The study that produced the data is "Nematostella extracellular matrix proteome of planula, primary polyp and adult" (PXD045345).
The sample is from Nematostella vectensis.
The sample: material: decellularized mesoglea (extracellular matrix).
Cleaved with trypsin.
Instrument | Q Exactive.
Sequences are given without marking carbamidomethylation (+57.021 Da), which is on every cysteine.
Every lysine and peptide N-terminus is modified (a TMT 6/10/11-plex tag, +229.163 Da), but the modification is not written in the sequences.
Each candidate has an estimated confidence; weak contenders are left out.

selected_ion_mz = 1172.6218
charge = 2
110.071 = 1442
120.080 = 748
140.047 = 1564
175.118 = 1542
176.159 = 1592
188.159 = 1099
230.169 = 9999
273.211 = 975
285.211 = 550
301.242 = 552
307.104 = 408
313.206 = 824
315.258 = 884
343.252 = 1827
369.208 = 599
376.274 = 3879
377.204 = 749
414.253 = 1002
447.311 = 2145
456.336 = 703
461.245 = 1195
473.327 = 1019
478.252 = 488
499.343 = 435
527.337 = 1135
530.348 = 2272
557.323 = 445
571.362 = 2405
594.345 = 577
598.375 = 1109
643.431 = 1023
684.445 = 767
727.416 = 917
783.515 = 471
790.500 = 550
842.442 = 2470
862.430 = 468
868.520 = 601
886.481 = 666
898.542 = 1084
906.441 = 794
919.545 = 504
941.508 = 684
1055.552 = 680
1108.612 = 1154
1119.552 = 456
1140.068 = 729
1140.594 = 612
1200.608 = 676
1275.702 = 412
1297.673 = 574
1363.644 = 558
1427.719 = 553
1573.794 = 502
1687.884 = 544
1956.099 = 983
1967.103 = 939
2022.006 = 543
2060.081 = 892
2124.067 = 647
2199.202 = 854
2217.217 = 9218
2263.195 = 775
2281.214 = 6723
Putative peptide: GGVNTIDSLM[Oxidation]QDLPELLQR, likely / LRLYSM[Oxidation]RFCPFAERPR, unlikely
More than one sequence is compatible with the scan.
Identified fragments (top candidate): {"175.12": "y_1", "230.17": "cleaved tag", "557.32": "b_4", "868.52": "y_7", "886.48": "b_7", "1573.79": "y_13"}